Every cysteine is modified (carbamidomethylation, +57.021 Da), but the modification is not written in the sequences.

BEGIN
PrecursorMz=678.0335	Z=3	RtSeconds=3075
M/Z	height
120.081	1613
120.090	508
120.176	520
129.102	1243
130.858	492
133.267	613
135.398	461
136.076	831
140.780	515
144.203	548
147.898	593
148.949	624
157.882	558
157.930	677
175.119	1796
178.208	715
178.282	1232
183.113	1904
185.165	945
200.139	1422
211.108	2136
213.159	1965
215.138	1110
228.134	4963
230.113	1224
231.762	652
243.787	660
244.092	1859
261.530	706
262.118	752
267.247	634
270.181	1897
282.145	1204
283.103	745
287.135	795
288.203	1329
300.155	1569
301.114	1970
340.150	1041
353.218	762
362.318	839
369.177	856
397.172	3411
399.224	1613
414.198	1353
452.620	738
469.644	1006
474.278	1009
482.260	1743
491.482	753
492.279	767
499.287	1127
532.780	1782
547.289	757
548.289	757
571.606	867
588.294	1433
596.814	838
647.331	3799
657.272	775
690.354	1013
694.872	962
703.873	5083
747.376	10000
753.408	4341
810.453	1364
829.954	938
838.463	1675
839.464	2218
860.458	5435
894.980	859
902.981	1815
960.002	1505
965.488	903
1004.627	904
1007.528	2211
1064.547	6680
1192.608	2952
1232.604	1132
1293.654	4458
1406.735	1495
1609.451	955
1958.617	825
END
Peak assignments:
Imm-F: 120.081
y1: 175.119
internal LV-CO: 185.165
a2: 200.139
b2-NH3: 211.108
internal LV: 213.159
internal IT: 215.138
b2: 228.134
internal TQ: 230.113
internal NE: 244.092
internal GLV: 270.181
internal EGL-H2O: 282.145
internal NEG-H2O: 283.103
internal TQG: 287.135
internal EGL: 300.155
internal NEG: 301.114
b3-NH3: 340.150
b4-NH3: 397.172
internal EGLV: 399.224
b4: 414.198
y4: 474.278
y10++: 532.780
y11-NH3++: 588.294
y12++: 647.331
y6: 690.354
y13-H2O++: 694.872
y13++: 703.873
y7: 747.376
y14++: 753.408
y16-NH3++: 829.954
y16++: 838.463
y8: 860.458
y17++: 902.981
y18++: 960.002
y9: 1007.528
y10: 1064.547
y11: 1192.608
y12: 1293.654
y13: 1406.735
Suggested sequence: LNEGLVITQGFIGSENKGR
Confidence in the match: confident, 99%
Mods: none
Monoisotopic mass: 2031.0749 Da
Mass error: +1.9 ppm
Explained intensity: 71%
Cleavages seen: 15 of 18
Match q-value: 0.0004
Protein match: Lysine-sensitive aspartokinase 3 (lysC, P08660)
Taxon: Escherichia coli
Neutral mass: 2031.079 Da
Order not shown by the fragments: S14-E15, N16-G18

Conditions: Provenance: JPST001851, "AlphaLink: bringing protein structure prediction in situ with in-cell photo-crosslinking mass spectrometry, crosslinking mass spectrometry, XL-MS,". Sample: Escherichia coli. Sample conditions: run type: fraction series; strain: K12; material: cells; treatment: photo-leucine labelling and in-cell UV crosslinking; dose: 0.75 mM photo-leucine; time: 22 h growth; medium: M9 minimal medium with 0.2% glucose; extract: membrane fraction, crosslinked peptides enriched by SCX and SEC; fraction: SCX20_SEC10. Digestion: trypsin. Spectra from Orbitrap Fusion Lumos.